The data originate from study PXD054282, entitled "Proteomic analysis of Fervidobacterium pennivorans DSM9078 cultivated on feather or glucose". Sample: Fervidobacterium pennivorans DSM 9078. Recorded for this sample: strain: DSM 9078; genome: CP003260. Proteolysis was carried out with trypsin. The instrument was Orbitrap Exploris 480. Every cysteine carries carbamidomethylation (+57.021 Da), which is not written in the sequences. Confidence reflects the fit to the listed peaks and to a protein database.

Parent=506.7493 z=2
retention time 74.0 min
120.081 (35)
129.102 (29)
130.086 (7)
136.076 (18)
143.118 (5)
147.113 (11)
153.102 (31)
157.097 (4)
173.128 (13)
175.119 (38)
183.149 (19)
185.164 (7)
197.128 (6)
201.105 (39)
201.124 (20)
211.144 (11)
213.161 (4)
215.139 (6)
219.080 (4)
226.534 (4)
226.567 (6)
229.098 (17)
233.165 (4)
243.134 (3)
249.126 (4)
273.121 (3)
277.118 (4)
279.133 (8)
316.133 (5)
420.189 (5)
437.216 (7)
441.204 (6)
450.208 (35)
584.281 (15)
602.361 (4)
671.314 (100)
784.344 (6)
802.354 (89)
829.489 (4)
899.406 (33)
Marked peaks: 175.119 y1 +R | 437.216 y3 +FD | 584.281 y4 +F | 671.314 y5 +S | 802.354 y6 +M | 899.406 y7 +P | 450.208 y7(2+) | 211.144 b2 +LP | 273.121 y2-NH3 | 420.189 y3-NH3 | 784.344 y6-H2O | 441.204 y7-H2O(2+) | 183.149 a2 | 219.080 internal MS | 316.133 internal PMS | 120.081 imm. F
Peptide call: LPMSFFDR
Match confidence: near certain
Theoretical neutral mass: 1011.4848 Da; Matched intensity: 61%; From protein: ABC-type multidrug transport system, ATPase and permease component (Ferpe_1153, H9UCL0); Residues: 122-129; Order taken from the database: F6-D7